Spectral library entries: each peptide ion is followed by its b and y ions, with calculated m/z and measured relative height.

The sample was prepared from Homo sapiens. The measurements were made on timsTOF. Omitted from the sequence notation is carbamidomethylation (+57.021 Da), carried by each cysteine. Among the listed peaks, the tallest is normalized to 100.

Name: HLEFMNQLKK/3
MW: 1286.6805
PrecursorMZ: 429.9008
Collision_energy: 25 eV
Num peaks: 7
251.150 80 b(2)+
275.208 87 y(2)+
380.193 90 b(3)+
516.350 100 y(4)+
527.261 100 b(4)+
630.393 88 y(5)+
761.434 96 y(6)+

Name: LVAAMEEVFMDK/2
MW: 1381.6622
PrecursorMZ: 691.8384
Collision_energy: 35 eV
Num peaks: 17
213.160 21 b(2)+
262.140 28 y(2)+
284.197 14 b(3)+
355.234 9 b(4)+
393.180 18 y(3)+
540.249 24 y(4)+
615.317 11 b(6)+
639.317 16 y(5)+
744.360 9 b(7)+
768.360 24 y(6)+
843.428 7 b(8)+
897.402 33 y(7)+
990.496 12 b(9)+
1028.443 44 y(8)+
1099.480 14 y(9)+
1170.517 100 y(10)+
1269.585 9 y(11)+

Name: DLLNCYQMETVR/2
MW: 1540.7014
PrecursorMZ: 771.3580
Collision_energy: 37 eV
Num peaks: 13
229.118 100 b(2)+
274.187 47 y(2)+
342.202 77 b(3)+
375.235 44 y(3)+
456.245 75 b(4)+
504.278 84 y(4)+
616.276 55 b(5)+
635.318 87 y(5)+
763.377 67 y(6)+
907.398 28 b(7)+
926.440 86 y(7)+
1086.471 77 y(8)+
1200.514 37 y(9)+

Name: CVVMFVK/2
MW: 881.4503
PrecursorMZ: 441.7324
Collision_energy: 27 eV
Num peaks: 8
246.181 74 y(2)+
260.106 68 b(2)+
359.175 81 b(3)+
393.250 48 y(3)+
490.215 76 b(4)+
524.290 77 y(4)+
623.359 89 y(5)+
722.427 100 y(6)+

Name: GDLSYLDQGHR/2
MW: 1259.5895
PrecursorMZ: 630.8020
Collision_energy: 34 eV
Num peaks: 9
286.140 77 b(3)+
373.172 51 b(4)+
497.258 28 y(4)+
536.235 99 b(5)+
612.285 100 y(5)+
725.369 42 y(6)+
888.432 67 y(7)+
949.426 42 b(9)+
975.464 29 y(8)+

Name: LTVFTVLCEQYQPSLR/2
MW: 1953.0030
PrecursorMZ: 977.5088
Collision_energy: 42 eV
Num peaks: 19
288.203 29 y(2)+
314.207 22 b(3)+
375.235 15 y(3)+
461.276 21 b(4)+
472.288 100 y(4)+
562.324 19 b(5)+
600.346 12 y(5)+
661.392 45 b(6)+
763.410 57 y(6)+
774.476 19 b(7)+
891.468 11 y(7)+
1020.511 16 y(8)+
1063.549 12 b(9)+
1180.542 29 y(9)+
1191.608 19 b(10)+
1293.626 21 y(10)+
1392.694 23 y(11)+
1482.730 28 b(12)+
1493.742 41 y(12)+

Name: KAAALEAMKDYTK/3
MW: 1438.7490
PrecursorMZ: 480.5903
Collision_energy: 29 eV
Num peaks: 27
248.160 33 y(2)+
292.674 18 b(6)++
327.676 73 y(5)++
328.192 60 b(7)++
342.214 21 b(4)+
411.224 43 y(3)+
428.715 38 y(7)++
455.298 24 b(5)+
457.760 36 b(9)++
493.237 42 y(8)++
515.273 64 b(10)++
526.251 43 y(4)+
549.779 82 y(9)++
584.340 21 b(6)+
585.297 41 y(10)++
596.805 24 b(11)++
620.816 43 y(11)++
647.329 38 b(12)++
654.346 86 y(5)+
655.377 44 b(7)+
656.334 100 y(12)++
785.386 52 y(6)+
786.418 32 b(8)+
856.423 78 y(7)+
985.466 18 y(8)+
1098.550 32 y(9)+
1169.587 19 y(10)+

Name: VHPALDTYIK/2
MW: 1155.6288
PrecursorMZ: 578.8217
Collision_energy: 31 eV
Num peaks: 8
237.135 7 b(2)+
423.260 13 y(3)+
524.308 12 y(4)+
639.335 8 y(5)+
752.419 43 y(6)+
823.456 11 y(7)+
897.446 24 b(8)+
920.509 100 y(8)+

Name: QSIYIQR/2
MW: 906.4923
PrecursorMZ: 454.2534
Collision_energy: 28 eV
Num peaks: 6
416.262 38 y(3)+
492.245 46 b(4)+
579.325 33 y(4)+
692.409 100 y(5)+
733.388 17 b(6)+
779.441 18 y(6)+

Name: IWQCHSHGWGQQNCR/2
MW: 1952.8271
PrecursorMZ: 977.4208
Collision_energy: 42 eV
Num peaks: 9
428.229 90 b(3)+
449.193 72 y(3)+
705.310 97 y(5)+
762.331 97 y(6)+
949.410 100 b(7)+
1005.432 68 y(8)+
1142.491 44 y(9)+
1192.510 52 b(9)+
1229.523 69 y(10)+

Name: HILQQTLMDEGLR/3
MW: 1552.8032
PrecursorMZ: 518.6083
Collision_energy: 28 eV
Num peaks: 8
417.213 72 y(7)++
492.293 63 b(4)+
589.294 45 y(5)+
620.352 21 b(5)+
652.337 19 y(11)++
720.334 100 y(6)+
833.419 20 y(7)+
934.466 16 y(8)+

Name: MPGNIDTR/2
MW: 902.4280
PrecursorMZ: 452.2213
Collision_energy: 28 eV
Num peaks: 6
276.167 88 y(2)+
391.194 70 y(3)+
400.165 84 b(4)+
504.278 41 y(4)+
618.321 100 y(5)+
772.395 60 y(7)+